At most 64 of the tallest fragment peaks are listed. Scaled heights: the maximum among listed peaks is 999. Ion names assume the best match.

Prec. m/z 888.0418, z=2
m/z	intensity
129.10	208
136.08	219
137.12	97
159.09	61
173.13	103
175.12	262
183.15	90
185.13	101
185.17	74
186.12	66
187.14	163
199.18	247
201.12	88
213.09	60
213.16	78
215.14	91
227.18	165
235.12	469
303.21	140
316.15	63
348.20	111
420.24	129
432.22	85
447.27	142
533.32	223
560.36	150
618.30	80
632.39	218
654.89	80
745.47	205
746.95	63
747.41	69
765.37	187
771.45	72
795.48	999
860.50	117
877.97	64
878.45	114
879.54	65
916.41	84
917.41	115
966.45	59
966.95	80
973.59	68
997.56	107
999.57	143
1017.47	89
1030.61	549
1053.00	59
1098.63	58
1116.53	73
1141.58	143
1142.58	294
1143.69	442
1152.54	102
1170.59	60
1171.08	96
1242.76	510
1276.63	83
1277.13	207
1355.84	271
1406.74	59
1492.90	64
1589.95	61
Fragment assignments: y1 +R (175.12), y6 (860.50), y7 +L (973.59), y8 +G (1030.61), y9 +L (1143.69), y10 +V (1242.76), y11 +L (1355.84), y12 +H (1492.90), y12 2+ (746.95), y13 +P (1589.95), y13 2+ (795.48), b2 +GK (186.12), b4 +PH (420.24), b5 +L (533.32), b6 +V (632.39), b7 +L (745.47), LV-CO internal (185.17), LL-CO internal (199.18), LV internal (213.16), LL internal (227.18), PH internal (235.12), PHL internal (348.20), PHLV internal (447.27), PHLVL internal (560.36), immonium W (159.09)
Sequences that fit:
  GKPHLVLGLLW[+31.9898]QIIR - very likely
Modified residues: dioxidation on W11 | Molecular formula: C84H139N23O19 | Calculated mass: 1774.0618 Da | Error: +4.1 ppm | Matched intensity: 58% | Bonds covered: 9 of 14 | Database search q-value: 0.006 | Residues whose order the peaks leave open: G1-K2, L10-I14

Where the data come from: Species of origin: Drosophila melanogaster. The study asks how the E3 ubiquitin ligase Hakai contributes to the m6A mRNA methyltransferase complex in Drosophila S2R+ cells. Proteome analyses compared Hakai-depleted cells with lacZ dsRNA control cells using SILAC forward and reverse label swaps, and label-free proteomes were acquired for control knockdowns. Recorded for this sample: strain: S2R+; material: cells; silac mix: Hakai knockdown (heavy) vs lacZ control knockdown (light), forward. Proteins were digested with trypsin. Note that the data were acquired on Q Exactive Plus with HCD fragmentation.